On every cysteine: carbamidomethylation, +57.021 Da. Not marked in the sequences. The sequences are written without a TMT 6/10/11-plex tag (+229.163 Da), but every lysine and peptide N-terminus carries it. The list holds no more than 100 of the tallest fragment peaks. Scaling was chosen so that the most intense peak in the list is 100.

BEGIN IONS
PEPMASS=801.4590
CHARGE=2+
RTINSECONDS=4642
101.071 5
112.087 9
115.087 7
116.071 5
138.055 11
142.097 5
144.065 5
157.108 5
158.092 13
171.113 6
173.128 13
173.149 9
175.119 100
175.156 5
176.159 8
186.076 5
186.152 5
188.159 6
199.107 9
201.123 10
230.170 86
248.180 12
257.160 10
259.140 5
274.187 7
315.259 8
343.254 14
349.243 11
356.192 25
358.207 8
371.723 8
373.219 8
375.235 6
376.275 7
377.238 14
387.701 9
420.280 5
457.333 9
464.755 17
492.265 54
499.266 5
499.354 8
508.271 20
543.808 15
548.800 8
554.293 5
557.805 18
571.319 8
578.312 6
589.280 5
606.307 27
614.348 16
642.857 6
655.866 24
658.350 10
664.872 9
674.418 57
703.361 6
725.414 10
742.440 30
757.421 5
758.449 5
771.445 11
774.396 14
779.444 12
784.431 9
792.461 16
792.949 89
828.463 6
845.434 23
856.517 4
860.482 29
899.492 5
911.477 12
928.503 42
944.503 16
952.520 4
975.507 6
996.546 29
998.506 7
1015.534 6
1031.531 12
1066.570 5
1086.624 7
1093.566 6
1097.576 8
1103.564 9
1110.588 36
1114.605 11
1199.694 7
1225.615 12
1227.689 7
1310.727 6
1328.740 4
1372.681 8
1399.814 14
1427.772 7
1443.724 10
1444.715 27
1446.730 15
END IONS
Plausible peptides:
#1 IRQDADSVITVR, 0.99
Chemical formula: C65[13C]4H121N20[15N]O22
Backbone bonds with an ion: 10 of 11
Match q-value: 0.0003
Species: Mus musculus
Observed mass: 1600.903 Da
Order taken from the database: A5-D6
Assignments: 175.119: y1 | 274.187: y2 | 375.235: y3 | 674.418: y6 | 860.482: y8 | 975.507: y9 | 1103.564: y10 | 343.254: b1 | 499.354: b2 | 742.440: b4 | 928.503: b6 | 464.755: b6²⁺ | 1015.534: b7 | 508.271: b7²⁺ | 1114.605: b8 | 557.805: b8²⁺ | 1227.689: b9 | 614.348: b9²⁺ | 1328.740: b10 | 664.872: b10²⁺ | 157.108: y1-H2O | 158.092: y1-NH3 | 257.160: y2-NH3 | 358.207: y3-NH3 | 725.414: b4-NH3 | 911.477: b6-NH3 | 998.506: b7-NH3 | 499.266: b7-H2O²⁺ | 1097.576: b8-NH3 | 548.800: b8-H2O²⁺ | 1310.727: b10-H2O | 655.866: b10-H2O²⁺ | 315.259: a1 | 1199.694: a9 | 792.461: prec-H2O²⁺ | 792.949: prec-NH3²⁺ | 173.128: internal-TV-CO | 201.123: internal-TV | 101.071: Q immonium | 112.087: R-NH3 immonium | 230.170: tag ion

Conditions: Organism: Mus musculus. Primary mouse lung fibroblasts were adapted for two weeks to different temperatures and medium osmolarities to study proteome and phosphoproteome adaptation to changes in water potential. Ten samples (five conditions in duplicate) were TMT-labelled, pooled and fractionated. Lysis in urea, Lys-C/trypsin digestion, TMT10plex labelling, pooled, basic pH reverse-phase fractionation into 18 fractions, nanoLC-MS/MS on Q Exactive Plus, data-dependent acquisition. Experimental condition: material: primary lung fibroblasts; tmt channels: control, hypoosmotic, hyperosmotic, low temperature, high temperature (duplicates) mixed in one run. Digested with trypsin. For these spectra the fragmentation method was HCD.